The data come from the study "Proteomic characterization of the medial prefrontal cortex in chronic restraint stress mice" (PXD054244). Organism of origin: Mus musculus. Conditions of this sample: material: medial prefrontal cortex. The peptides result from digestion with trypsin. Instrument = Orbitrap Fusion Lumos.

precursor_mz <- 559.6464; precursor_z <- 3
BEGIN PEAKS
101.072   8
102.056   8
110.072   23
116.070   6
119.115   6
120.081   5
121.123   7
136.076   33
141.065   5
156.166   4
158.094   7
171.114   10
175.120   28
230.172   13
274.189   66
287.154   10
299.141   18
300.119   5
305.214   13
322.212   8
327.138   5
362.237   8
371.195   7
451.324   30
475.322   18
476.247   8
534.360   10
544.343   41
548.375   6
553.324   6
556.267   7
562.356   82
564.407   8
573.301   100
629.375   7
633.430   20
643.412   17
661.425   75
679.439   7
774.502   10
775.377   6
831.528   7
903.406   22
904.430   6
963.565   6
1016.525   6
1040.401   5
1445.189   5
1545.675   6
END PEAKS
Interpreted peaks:
y1	175.120
y2	274.189
y4	476.247
y5	573.301
y5++	287.154
b1	362.237
b2	475.322
b3	562.356
b4	661.425
b5	774.502
b6	831.528
y1-NH3	158.094
y5-NH3	556.267
b3-H2O	544.343
b4-H2O	643.412
a3	534.360
a4	633.430
LG internal	171.114
SDP internal	300.119
tag ion	305.214
Rank 1: (tmtpro)-GLSVLGASDPSDVR, probability 0.99
Modifications: a TMTpro tag on the N-terminus | Molecular formula: C65[13C]7H122N18[15N]2O25 | Calculated monoisotopic mass: 1675.9066 Da | Error: +6.4 ppm | Bonds covered: 10 of 13 | Protein: Pleckstrin homology domain containing, family A member 5 (Plekha5, E9Q6H8) | Protein positions: 1088-1101 | Measured neutral mass: 1675.917 Da | Order taken from the database: A7-D9, S11-D12